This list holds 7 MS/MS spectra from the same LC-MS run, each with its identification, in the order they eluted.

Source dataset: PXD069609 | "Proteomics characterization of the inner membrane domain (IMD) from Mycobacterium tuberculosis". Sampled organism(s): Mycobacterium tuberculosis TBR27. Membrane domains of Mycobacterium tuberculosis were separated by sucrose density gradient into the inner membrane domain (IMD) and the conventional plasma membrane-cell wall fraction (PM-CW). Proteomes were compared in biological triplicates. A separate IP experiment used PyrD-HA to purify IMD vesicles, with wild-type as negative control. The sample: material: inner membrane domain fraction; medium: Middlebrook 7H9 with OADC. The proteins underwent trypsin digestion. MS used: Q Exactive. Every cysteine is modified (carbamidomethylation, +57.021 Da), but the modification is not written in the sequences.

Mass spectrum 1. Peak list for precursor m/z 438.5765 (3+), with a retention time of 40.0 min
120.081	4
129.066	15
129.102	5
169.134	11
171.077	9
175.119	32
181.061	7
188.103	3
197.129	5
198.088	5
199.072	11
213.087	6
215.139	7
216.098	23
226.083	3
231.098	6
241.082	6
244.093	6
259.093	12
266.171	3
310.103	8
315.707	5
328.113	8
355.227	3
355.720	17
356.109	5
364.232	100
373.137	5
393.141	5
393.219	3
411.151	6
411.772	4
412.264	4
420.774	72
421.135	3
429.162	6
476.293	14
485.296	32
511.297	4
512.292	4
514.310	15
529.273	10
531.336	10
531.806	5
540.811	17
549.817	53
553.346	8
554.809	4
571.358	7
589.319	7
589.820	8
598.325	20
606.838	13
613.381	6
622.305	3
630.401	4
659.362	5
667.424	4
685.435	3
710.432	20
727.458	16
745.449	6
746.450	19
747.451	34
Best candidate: TNEELPVSLRR
ID confidence: high, 99%
Error: -1.7 ppm
Backbone bonds with an ion: 8 of 10
Precursor neutral mass: 1312.708 Da
Order not fixed by the main ion series: S8-R10
Peak annotations: 175.119 [y1 +R]; 531.336 [y4 +SLR]; 266.171 [y4++]; 630.401 [y5 +V]; 315.707 [y5++]; 727.458 [y6 +P]; 364.232 [y6++]; 420.774 [y7++ +L]; 485.296 [y8++ +E]; 549.817 [y9++ +E]; 606.838 [y10++ +N]; 216.098 [b2 +TN]; 514.310 [y4-NH3]; 613.381 [y5-NH3]; 710.432 [y6-NH3]; 355.227 [y6-H2O++]; 355.720 [y6-NH3++]; 411.772 [y7-H2O++]; 412.264 [y7-NH3++]; 476.293 [y8-H2O++]; 540.811 [y9-H2O++]; 598.325 [y10-NH3++]; 198.088 [b2-H2O]; 199.072 [b2-NH3]; 328.113 [b3-NH3]; 188.103 [a2]; 169.134 [PV-CO internal]; 197.129 [PV internal]; 226.083 [NE-H2O internal]; 231.098 [EE-CO internal]; 241.082 [EE-H2O internal]; 244.093 [NE internal]; 259.093 [EE internal]; 373.137 [NEE internal]; 553.346 [PVSLR internal]

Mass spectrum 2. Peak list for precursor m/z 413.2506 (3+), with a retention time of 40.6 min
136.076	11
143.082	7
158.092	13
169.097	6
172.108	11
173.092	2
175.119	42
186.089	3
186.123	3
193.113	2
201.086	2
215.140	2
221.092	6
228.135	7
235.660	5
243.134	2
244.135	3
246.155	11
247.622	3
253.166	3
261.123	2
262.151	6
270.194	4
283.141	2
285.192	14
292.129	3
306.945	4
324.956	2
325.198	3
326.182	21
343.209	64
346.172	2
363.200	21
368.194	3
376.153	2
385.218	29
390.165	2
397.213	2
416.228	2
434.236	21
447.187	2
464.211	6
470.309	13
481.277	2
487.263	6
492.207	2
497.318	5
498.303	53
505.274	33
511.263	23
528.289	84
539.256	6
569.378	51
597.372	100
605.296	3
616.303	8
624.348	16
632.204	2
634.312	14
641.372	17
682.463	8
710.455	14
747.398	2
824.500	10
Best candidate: LRDLVINAPAR
ID confidence: high, 99%
Error: -0.2 ppm
Backbone bonds with an ion: 9 of 10
Precursor neutral mass: 1236.730 Da
Order not fixed by the main ion series: L1-R2
Peak annotations: 175.119 [y1 +R]; 246.155 [y2 +A]; 343.209 [y3 +P]; 172.108 [y3++]; 528.289 [y5 +NA]; 641.372 [y6 +I]; 270.194 [b2 +LR]; 385.218 [b3 +D]; 193.113 [b3++]; 498.303 [b4 +L]; 597.372 [b5 +V]; 710.455 [b6 +I]; 824.500 [b7 +N]; 158.092 [y1-NH3]; 325.198 [y3-H2O]; 326.182 [y3-NH3]; 511.263 [y5-NH3]; 624.348 [y6-NH3]; 253.166 [b2-NH3]; 368.194 [b3-NH3]; 481.277 [b4-NH3]; 470.309 [a4]; 569.378 [a5]; 682.463 [a6]; 169.097 [AP internal]; 186.089 [NA internal]; 228.135 [IN internal]; 283.141 [NAP internal]
Likely also present: AAEGYLEAATSR (3+, m/z 413.54): 143.082 [b2]; 262.151 [y2]; 363.200 [y3]; 434.236 [y4]; 492.207 [b5]; 505.274 [y5]; 605.296 [b6]; 634.312 [y6]; 747.398 [y7]

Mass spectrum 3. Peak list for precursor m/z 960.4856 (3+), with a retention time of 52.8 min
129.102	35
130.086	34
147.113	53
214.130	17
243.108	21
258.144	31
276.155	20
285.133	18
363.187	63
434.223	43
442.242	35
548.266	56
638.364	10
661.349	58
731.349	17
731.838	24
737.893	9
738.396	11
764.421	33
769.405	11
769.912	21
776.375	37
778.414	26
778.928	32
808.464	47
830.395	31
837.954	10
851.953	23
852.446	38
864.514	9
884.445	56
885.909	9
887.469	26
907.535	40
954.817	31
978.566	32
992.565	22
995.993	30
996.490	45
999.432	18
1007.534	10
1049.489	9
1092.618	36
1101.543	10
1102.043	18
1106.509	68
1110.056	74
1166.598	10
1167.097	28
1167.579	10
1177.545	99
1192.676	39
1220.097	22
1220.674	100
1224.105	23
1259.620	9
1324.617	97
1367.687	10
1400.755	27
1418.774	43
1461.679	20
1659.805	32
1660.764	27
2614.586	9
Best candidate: IDGRPVGIVANQPTHFAGCLDINASEK
ID confidence: high, 99%
Error: -1.6 ppm
Backbone bonds with an ion: 21 of 26
Precursor neutral mass: 2878.435 Da
Order not fixed by the main ion series: I1-D2, G3-R4, P5-V6, G7-I8, P13-T14
Peak annotations: 147.113 [y1 +K]; 276.155 [y2 +E]; 363.187 [y3 +S]; 434.223 [y4 +A]; 548.266 [y5 +N]; 661.349 [y6 +I]; 776.375 [y7 +D]; 1049.489 [y9 +CL]; 1106.509 [y10 +G]; 1177.545 [y11 +A]; 1324.617 [y12 +F]; 1461.679 [y13 +H]; 731.349 [y13++]; 830.395 [y15++ +PT]; 884.445 [y25+++]; 442.242 [b4]; 638.364 [b6 +PV]; 808.464 [b8 +GI]; 907.535 [b9 +V]; 978.566 [b10 +A]; 1092.618 [b11 +N]; 1220.674 [b12 +Q]; 1418.774 [b14 +PT]; 778.414 [b15++ +H]; 851.953 [b16++ +F]; 887.469 [b17++ +A]; 995.993 [b19++ +GC]; 1110.056 [b21++ +LD]; 1166.598 [b22++ +I]; 129.102 [y1-H2O]; 130.086 [y1-NH3]; 885.909 [y16-NH3++]; 1400.755 [b14-H2O]; 769.405 [b15-H2O++]; 769.912 [b15-NH3++]; 1101.543 [b21-NH3++]; 258.144 [a3]; 1192.676 [a12]; 954.817 [precursor-NH3+++]; 214.130 [GR internal]; 243.108 [NQ internal]; 285.133 [HF internal]; 731.838 [y13++ iso1]; 778.928 [b15++ iso1]; 852.446 [b16++ iso1]; 996.490 [b19++ iso1]; 1102.043 [b21-NH3++ iso1]

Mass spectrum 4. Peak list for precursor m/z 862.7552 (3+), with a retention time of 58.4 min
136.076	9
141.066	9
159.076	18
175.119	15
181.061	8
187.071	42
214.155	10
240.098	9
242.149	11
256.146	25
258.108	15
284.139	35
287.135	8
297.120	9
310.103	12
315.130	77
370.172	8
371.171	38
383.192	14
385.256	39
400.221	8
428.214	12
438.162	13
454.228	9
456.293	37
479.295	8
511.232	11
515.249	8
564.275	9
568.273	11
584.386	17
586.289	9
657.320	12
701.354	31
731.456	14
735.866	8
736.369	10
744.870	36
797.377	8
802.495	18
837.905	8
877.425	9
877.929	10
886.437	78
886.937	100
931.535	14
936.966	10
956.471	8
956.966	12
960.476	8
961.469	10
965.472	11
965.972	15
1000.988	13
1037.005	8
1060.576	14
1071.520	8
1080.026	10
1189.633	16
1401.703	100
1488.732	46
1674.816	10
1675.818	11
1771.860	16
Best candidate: GEQLSAAGTPWSPDEEEAFKAPIR
ID confidence: high, 99%
Error: +1.5 ppm
Backbone bonds with an ion: 19 of 23
Precursor neutral mass: 2585.244 Da
Order not fixed by the main ion series: G1-E2, P13-E15, P22-I23
Peak annotations: 175.119 [y1 +R]; 385.256 [y3 +PI]; 456.293 [y4 +A]; 584.386 [y5 +K]; 731.456 [y6 +F]; 802.495 [y7 +A]; 931.535 [y8 +E]; 1060.576 [y9 +E]; 1401.703 [y12 +PDE]; 701.354 [y12++]; 1488.732 [y13 +S]; 744.870 [y13++]; 1674.816 [y14 +W]; 837.905 [y14++]; 1771.860 [y15 +P]; 886.437 [y15++]; 936.966 [y16++ +T]; 965.472 [y17++ +G]; 1000.988 [y18++ +A]; 1080.026 [y20++ +SA]; 187.071 [b2 +GE]; 315.130 [b3 +Q]; 428.214 [b4 +L]; 515.249 [b5 +S]; 586.289 [b6 +A]; 657.320 [b7 +A]; 735.866 [y13-H2O++]; 877.425 [y15-H2O++]; 877.929 [y15-NH3++]; 956.471 [y17-H2O++]; 956.966 [y17-NH3++]; 1071.520 [y20-NH3++]; 297.120 [b3-H2O]; 568.273 [b6-H2O]; 797.377 [b9-H2O]; 159.076 [a2]; 287.135 [a3]; 400.221 [a4]; 214.155 [QL-CO internal]; 240.098 [EQ-H2O internal]; 242.149 [QL internal]; 256.146 [PW-CO internal]; 258.108 [EQ internal]; 284.139 [PW internal]; 371.171 [PWS internal]; 736.369 [y13-H2O++ iso1]; 886.937 [y15++ iso1]; 965.972 [y17++ iso1]; 1675.818 [y14 iso1]

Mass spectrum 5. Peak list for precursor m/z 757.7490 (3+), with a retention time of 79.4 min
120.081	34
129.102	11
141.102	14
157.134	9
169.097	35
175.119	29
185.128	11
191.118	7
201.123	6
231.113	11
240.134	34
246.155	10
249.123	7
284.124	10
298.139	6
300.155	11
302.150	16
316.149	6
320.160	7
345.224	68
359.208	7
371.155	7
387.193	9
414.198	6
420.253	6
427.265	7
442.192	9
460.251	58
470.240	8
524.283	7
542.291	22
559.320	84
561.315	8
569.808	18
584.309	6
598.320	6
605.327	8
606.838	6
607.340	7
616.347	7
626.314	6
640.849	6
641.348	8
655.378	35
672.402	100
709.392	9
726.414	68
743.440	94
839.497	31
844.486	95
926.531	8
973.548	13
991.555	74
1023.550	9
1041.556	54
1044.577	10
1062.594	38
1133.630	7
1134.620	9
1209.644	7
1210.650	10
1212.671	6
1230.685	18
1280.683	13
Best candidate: KNLADIAISDPAAFTALVDVAR
ID confidence: high, 99%
Error: -0.8 ppm
Backbone bonds with an ion: 18 of 21
Precursor neutral mass: 2270.225 Da
Order not fixed by the main ion series: K1-A4
Peak annotations: 175.119 [y1 +R]; 246.155 [y2 +A]; 345.224 [y3 +V]; 460.251 [y4 +D]; 559.320 [y5 +V]; 672.402 [y6 +L]; 743.440 [y7 +A]; 844.486 [y8 +T]; 991.555 [y9 +F]; 1062.594 [y10 +A]; 1133.630 [y11 +A]; 1230.685 [y12 +P]; 427.265 [b4]; 542.291 [b5 +D]; 655.378 [b6 +I]; 726.414 [b7 +A]; 839.497 [b8 +I]; 420.253 [b8++]; 926.531 [b9 +S]; 1041.556 [b10 +D]; 569.808 [b11++ +P]; 1209.644 [b12 +A]; 605.327 [b12++]; 1280.683 [b13 +A]; 640.849 [b13++]; 973.548 [y9-H2O]; 1044.577 [y10-H2O]; 1212.671 [y12-H2O]; 606.838 [y12-H2O++]; 524.283 [b5-H2O]; 709.392 [b7-NH3]; 1023.550 [b10-H2O]; 141.102 [PA-CO internal]; 157.134 [LA-CO internal]; 169.097 [PA internal]; 185.128 [LA internal]; 201.123 [IS internal]; 231.113 [FT-H2O internal]; 240.134 [PAA internal]; 249.123 [FT internal]; 284.124 [DPA internal]; 298.139 [ISD-H2O internal]; 300.155 [LAD internal]; 302.150 [AFT-H2O internal]; 316.149 [ISD internal]; 320.160 [AFT internal]; 371.155 [SDPA internal]; 387.193 [AISD internal]; 414.198 [NLAD internal]; 120.081 [immonium F]; 607.340 [y12-H2O++ iso1]; 641.348 [b13++ iso1]; 1134.620 [y11 iso1]; 1210.650 [b12 iso1]

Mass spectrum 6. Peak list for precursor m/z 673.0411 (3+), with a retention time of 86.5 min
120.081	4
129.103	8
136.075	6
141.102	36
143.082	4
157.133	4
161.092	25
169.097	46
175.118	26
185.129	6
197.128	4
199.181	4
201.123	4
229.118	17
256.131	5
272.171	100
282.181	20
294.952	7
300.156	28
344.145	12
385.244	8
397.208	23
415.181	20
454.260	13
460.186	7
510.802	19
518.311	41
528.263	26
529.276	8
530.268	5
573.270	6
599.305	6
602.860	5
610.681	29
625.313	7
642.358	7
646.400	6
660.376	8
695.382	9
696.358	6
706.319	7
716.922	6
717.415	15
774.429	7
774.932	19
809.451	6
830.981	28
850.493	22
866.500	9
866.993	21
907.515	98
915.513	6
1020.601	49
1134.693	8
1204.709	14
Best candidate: TSPALDLDALIGGFKPVFR
ID confidence: high, 99%
Error: -1.5 ppm
Backbone bonds with an ion: 12 of 18
Precursor neutral mass: 2016.101 Da
Order not fixed by the main ion series: T1-P3, A9-L10, G13-F14, P16-F18
Peak annotations: 175.118 [y1 +R]; 518.311 [y4 +PVF]; 646.400 [y5 +K]; 850.493 [y7 +GF]; 907.515 [y8 +G]; 454.260 [y8++]; 1020.601 [y9 +I]; 510.802 [y9++]; 1204.709 [y11 +AL]; 602.860 [y11++]; 660.376 [y12++ +D]; 716.922 [y13++ +L]; 774.429 [y14++ +D]; 830.981 [y15++ +L]; 866.500 [y16++ +A]; 161.092 [a2]; 141.102 [PA-CO internal]; 157.133 [AL-CO internal]; 169.097 [PA internal]; 185.129 [AL internal]; 197.128 [PV internal]; 201.123 [LD-CO internal]; 229.118 [LD internal]; 256.131 [SPA internal]; 282.181 [PAL internal]; 300.156 [ALD internal]; 344.145 [DLD internal]; 397.208 [PALD internal]; 415.181 [DLDA internal]; 625.313 [PALDLD internal]; 120.081 [immonium F]

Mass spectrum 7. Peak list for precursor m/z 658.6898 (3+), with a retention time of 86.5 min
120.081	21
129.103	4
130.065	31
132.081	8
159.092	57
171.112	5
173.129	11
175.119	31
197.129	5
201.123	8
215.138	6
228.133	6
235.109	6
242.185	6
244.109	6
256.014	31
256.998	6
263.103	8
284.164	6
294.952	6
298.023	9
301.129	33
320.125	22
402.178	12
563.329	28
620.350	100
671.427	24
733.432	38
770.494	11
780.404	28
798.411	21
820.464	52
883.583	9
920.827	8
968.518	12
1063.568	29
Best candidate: YHTPVSLIGWSLGGIFAR
ID confidence: high, 99%
Error: -2.4 ppm
Backbone bonds with an ion: 10 of 17
Precursor neutral mass: 1973.048 Da
Order not fixed by the main ion series: Y1-H2, P4-L7, G14-A17
Peak annotations: 175.119 [y1 +R]; 563.329 [y5]; 620.350 [y6 +G]; 733.432 [y7 +L]; 820.464 [y8 +S]; 1063.568 [y10 +GW]; 301.129 [b2 +YH]; 402.178 [b3 +T]; 798.411 [b7]; 968.518 [b9 +IG]; 780.404 [b7-H2O]; 171.112 [IG internal]; 173.129 [SL-CO internal]; 197.129 [PV internal]; 201.123 [SL internal]; 228.133 [LGG internal]; 244.109 [GW internal]; 284.164 [PVS internal]; 120.081 [immonium F]; 159.092 [immonium W]